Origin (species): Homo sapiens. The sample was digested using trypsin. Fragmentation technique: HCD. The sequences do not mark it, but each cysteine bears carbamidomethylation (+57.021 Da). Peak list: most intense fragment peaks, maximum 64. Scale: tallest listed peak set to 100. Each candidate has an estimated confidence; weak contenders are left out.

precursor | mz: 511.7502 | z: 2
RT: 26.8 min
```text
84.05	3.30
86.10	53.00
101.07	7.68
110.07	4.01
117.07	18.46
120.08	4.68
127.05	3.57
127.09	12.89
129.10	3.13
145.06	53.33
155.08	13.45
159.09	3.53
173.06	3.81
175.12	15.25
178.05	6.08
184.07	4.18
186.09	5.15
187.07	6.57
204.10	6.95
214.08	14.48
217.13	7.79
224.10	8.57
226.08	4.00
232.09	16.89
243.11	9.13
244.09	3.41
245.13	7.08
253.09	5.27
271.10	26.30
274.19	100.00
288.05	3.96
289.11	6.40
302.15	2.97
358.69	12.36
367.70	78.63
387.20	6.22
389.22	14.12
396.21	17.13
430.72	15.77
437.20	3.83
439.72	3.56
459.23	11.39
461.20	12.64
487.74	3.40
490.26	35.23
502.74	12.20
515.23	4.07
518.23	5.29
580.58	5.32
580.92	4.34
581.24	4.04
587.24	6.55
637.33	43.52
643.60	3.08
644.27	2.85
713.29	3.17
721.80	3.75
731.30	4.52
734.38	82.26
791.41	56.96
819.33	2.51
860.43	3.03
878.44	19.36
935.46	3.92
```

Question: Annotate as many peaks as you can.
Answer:
y1 +R	175.12
y2 +V	274.19
y3 +D	389.22
y4 +T	490.26
y5 +F	637.33
y6 +P	734.38
y6++	367.70
y7 +G	791.41
y7++	396.21
y8 +S	878.44
y8++	439.72
y9 +G	935.46
b2 +SG	145.06
b3 +S	232.09
b4 +G	289.11
y6-H2O++	358.69
y7-H2O++	387.20
y8-H2O	860.43
y8-H2O++	430.72
y9-H2O++	459.23
b2-H2O	127.05
b3-H2O	214.08
b4-H2O	271.10
b6-H2O	515.23
b8-H2O	731.30
a2	117.07
a3	204.10
precursor-H2O++	502.74
int GP-CO	127.09
int GP	155.08
int PF-CO	217.13
int PF	245.13
int GPF	302.15
int PFTD	461.20
F immonium	120.08

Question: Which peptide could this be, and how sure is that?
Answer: {"SGSGPFTDVR": "99%"}

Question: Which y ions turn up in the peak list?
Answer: y1, y2, y3, y4, y5, y6, y7, y8 and y9.

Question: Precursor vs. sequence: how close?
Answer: Taking 511.7487 as the calculated m/z, the error equals +2.9 ppm.